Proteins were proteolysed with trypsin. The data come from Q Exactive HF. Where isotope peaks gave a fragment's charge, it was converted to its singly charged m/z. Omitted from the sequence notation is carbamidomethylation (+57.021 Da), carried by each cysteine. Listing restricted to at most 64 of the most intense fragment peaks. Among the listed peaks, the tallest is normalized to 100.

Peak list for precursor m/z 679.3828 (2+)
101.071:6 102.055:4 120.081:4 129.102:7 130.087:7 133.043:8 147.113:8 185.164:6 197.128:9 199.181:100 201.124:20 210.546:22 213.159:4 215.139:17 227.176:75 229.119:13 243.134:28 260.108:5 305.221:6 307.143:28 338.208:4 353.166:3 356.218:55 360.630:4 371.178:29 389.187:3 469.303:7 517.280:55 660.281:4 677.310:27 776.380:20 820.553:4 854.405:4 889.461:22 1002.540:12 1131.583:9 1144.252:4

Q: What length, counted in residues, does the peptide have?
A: 11 residues.

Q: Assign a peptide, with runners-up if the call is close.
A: LLEILVCPLCK
Certainty: firm, 99%

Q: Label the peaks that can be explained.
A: 102.055 is E immonium, 129.102 is y1-H2O+, 130.087 is y1-NH3+, 133.043 is C(cam) immonium, 147.113 is y1+, 185.164 is int. LV-CO, 199.181 is a2+, 213.159 is int. LV, 215.139 is int. LE-CO, 227.176 is b2+, 243.134 is int. LE, 260.108 is int. VC, 307.143 is y2+, 338.208 is b3-H2O+, 356.218 is b3+, 371.178 is int. CPL, 469.303 is b4+, 517.280 is y4+, 660.281 is y5-NH3+, 677.310 is y5+, 776.380 is y6+, 889.461 is y7+, 1002.540 is y8+, 1131.583 is y9+

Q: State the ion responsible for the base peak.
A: m/z 199.181 is a2+: the first 2 residues (LL), charge 1+, minus CO.

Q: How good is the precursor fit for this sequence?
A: Compared with the calculated m/z (679.3827), the error amounts to +0.1 ppm.

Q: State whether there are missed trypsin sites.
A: Missed cleavages: none.